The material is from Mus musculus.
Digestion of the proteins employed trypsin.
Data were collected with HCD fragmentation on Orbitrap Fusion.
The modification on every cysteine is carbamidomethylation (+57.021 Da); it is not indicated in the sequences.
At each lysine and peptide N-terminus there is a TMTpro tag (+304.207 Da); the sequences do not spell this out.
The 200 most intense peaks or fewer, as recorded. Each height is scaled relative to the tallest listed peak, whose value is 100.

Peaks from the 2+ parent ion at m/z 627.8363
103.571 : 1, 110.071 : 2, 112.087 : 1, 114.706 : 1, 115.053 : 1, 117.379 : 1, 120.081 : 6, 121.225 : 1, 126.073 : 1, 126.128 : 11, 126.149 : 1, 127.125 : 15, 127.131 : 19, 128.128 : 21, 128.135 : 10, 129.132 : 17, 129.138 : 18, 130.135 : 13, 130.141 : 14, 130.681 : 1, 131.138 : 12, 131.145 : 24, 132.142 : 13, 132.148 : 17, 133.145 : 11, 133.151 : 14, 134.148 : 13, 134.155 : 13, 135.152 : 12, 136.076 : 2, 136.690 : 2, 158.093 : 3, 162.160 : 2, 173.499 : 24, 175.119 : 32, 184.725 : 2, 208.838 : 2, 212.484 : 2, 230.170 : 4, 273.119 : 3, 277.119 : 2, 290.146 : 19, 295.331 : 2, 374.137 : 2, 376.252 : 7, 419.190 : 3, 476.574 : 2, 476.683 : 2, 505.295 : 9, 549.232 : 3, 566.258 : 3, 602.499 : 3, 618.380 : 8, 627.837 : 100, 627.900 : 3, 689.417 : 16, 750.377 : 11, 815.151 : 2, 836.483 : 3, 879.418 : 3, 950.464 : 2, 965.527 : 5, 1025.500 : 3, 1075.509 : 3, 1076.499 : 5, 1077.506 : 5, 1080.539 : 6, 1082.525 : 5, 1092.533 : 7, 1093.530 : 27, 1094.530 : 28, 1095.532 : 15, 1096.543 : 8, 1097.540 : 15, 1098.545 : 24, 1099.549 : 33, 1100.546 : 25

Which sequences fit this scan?
AEIAFEDR (confidence 99%)

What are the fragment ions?
627.837 prec 2+, 175.119 y1, 131.145 reporter, 128.128 reporter, 290.146 y2, 127.131 reporter, 129.138 reporter, 129.132 reporter, 132.148 reporter, 689.417 b4, 127.125 reporter, 133.151 reporter, 130.141 reporter, 134.155 reporter, 132.142 reporter, 134.148 reporter, 130.135 reporter, 135.152 reporter, 131.138 reporter, 133.145 reporter, 126.128 reporter, 750.377 y6, 128.135 reporter, 505.295 b2, 618.380 b3, 376.252 b1, 120.081 immonium F, 965.527 b6, 419.190 y3, 273.119 y2-NH3, 549.232 y4-NH3, 836.483 b5, 158.093 y1-NH3, 566.258 y4, 879.418 y7, 112.087 immonium R-NH3

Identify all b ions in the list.
b1, b2, b3, b4, b5 and b6.

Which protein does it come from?
Filamin-C (Flnc, Q8VHX6), residues 2358 to 2365.

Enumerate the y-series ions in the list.
y1, y2, y3, y4, y6 and y7.